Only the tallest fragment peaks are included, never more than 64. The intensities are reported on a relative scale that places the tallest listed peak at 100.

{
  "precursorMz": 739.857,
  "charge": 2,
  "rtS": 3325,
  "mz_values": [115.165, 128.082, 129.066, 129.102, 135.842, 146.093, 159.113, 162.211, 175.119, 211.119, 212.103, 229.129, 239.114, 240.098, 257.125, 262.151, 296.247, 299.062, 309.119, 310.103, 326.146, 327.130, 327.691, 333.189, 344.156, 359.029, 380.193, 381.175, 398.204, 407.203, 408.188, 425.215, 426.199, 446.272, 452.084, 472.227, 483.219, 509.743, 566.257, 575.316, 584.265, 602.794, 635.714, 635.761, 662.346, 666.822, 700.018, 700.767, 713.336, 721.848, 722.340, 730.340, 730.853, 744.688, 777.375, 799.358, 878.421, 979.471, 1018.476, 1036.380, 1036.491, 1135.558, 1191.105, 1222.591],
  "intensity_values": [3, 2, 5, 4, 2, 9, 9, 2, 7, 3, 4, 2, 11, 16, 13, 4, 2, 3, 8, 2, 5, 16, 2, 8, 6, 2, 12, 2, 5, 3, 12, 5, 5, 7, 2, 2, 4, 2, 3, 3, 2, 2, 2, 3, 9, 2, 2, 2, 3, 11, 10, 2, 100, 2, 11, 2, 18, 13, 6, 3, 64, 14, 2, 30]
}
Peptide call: QQSVGTTDSEIASR
Estimated probability: 99%
Not ruled out: none found
Elemental formula: C58H99N19O26; Matched intensity: 73%; Bonds covered: 12 of 13; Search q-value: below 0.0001; Taxon: Drosophila melanogaster; Order not fixed by the main ion series: none
Ions assigned:
175.119,y1
229.129,a2
239.114,b2-H2O
240.098,b2-NH3
257.125,b2
262.151,y2
326.146,b3-H2O
327.130,b3-NH3
333.189,y3
344.156,b3
425.215,b4-H2O
426.199,b4-NH3
446.272,y4
483.219,b5-NH3
509.743,y10-H2O++
575.316,y5
584.265,b6-NH3
602.794,y12-H2O++
662.346,y6
666.822,y13-H2O++
730.853,prec-H2O++
777.375,y7
799.358,b8-H2O
878.421,y8
979.471,y9
1018.476,y10-H2O
1036.491,y10
1135.558,y11
1222.591,y12

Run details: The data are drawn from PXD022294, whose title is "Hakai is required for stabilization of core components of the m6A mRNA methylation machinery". Sample source (organism): Drosophila melanogaster. Experimental condition: strain: S2R+; material: cells; genotype: control knockdown (lacZ dsRNA). Digested with trypsin. Spectra from Q Exactive Plus, fragmentation method HCD.